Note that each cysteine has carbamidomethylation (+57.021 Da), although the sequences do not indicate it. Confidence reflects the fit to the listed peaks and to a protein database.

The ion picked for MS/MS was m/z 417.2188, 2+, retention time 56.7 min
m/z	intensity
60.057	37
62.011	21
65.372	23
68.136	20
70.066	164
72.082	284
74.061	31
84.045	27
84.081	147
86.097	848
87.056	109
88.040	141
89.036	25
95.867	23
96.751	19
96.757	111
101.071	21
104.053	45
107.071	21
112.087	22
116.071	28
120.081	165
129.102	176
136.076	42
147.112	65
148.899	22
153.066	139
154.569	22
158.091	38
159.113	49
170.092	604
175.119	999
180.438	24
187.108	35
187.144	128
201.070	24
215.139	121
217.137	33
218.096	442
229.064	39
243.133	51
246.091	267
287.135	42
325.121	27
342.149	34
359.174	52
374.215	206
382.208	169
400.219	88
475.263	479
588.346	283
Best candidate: NMITGAAR
Confidence: 95%
Mods: none
Formula: C33H60N12O11S
Backbone bonds with an ion: 4 of 7
Observed mass: 832.423 Da
Residues the ladder does not order: N1-M2, G5-A7
Ion assignments: y1 at 175.119 | L/I immonium at 86.097 | y5 at 475.263 | a2 at 218.096 | y6 at 588.346 | b2 at 246.091 | y4 at 374.215 | int IT-CO at 187.144 | int IT at 215.139 | a1 at 87.056 | b3 at 359.174 | M immonium at 104.053 | b2-NH3 at 229.064 | y1-NH3 at 158.091 | b3-NH3 at 342.149 | T immonium at 74.061 | R-NH3 immonium at 112.087

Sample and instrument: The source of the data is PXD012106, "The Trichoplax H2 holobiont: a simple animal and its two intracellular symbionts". The sample under study is from Trichoplax sp. H2. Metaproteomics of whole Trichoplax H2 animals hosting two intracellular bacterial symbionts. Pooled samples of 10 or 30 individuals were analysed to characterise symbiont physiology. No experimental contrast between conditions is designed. Sample details: material: whole animals. Digestion enzyme: trypsin. Setup: Q Exactive, HCD.